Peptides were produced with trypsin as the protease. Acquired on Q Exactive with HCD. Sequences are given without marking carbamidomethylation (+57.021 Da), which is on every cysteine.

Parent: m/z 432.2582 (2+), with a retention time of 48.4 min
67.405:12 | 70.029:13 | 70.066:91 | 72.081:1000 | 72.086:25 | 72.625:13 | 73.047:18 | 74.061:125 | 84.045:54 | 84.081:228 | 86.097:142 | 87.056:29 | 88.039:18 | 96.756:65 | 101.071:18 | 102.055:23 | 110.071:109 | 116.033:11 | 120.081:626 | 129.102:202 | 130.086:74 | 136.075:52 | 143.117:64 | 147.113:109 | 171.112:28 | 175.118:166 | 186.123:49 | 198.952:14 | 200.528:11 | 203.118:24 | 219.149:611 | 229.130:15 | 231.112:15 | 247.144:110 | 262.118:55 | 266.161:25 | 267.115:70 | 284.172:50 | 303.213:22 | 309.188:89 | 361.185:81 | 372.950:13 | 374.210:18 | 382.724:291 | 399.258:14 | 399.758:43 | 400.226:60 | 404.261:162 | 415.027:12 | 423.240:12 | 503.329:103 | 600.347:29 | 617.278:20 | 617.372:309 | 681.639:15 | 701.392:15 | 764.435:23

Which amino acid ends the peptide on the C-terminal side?
R = arginine.

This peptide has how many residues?
7 residues long.

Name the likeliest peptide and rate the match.
VFNVTKR - 99%

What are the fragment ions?
y1 +R (175.118); y2 +K (303.213); y3 +T (404.261); y4 +V (503.329); y5 +N (617.372); y5^2+ (309.188); y6 +F (764.435); y6^2+ (382.724); b2 +VF (247.144); b3 +N (361.185); y5-17 (600.347); y6-17^2+ (374.210); b2-18 (229.130); a2 (219.149); FN internal (262.118); imm(V) (72.081); imm(T) (74.061); imm(K-17) (84.081); imm(N) (87.056); imm(F) (120.081)

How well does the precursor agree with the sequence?
The calculated m/z is 432.2585, so the error is -0.7 ppm.

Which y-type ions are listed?
y1, y2, y3, y4, y5 and y6.

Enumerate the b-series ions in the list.
b2 and b3.

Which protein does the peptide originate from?
Large ribosomal subunit protein eL21 (TRIADDRAFT_37276, B3RMF8, Trichoplax adhaerens), residues 64 to 70.